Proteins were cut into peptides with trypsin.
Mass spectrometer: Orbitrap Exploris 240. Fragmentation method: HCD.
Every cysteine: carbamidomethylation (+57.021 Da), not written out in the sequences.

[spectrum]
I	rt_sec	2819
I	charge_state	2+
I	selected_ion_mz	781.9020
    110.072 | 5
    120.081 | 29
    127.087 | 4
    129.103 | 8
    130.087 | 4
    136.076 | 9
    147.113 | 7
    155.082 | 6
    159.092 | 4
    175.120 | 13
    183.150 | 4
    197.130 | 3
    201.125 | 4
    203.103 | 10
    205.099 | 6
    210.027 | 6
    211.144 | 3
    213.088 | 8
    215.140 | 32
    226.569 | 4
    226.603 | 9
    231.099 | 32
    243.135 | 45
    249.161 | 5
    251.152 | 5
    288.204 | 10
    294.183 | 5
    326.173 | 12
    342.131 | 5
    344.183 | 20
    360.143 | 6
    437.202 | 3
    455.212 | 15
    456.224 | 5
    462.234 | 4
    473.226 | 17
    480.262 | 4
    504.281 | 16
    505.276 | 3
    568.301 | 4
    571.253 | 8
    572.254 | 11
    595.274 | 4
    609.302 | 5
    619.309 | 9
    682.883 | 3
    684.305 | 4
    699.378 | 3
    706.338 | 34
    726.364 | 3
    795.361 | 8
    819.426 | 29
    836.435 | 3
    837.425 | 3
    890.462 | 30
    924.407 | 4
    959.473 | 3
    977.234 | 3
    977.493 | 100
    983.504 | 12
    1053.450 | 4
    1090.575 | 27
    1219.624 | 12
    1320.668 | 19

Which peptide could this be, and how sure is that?
1) LETEISALSDSELR 99%

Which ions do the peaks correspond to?
175.120 -> y1, 201.125 -> int IS, 203.103 -> int ET-CO, 213.088 -> int ET-H2O, 215.140 -> a2, 231.099 -> int ET, 243.135 -> b2, 288.204 -> y2, 326.173 -> b3-H2O, 342.131 -> int ETE-H2O, 344.183 -> b3, 360.143 -> int ETE, 455.212 -> b4-H2O, 473.226 -> b4, 504.281 -> y4, 568.301 -> b5-H2O, 619.309 -> y5, 706.338 -> y6, 726.364 -> b7-H2O, 819.426 -> y7, 890.462 -> y8, 977.493 -> y9, 1090.575 -> y10, 1219.624 -> y11, 1320.668 -> y12

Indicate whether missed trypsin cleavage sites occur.
Zero missed sites.

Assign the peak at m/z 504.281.
m/z 504.281 is assigned as y4, that is, the last 4 residues (SELR), charge 1+.

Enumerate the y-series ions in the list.
y1, y2, y4, y5, y6, y7, y8, y9, y10, y11 and y12.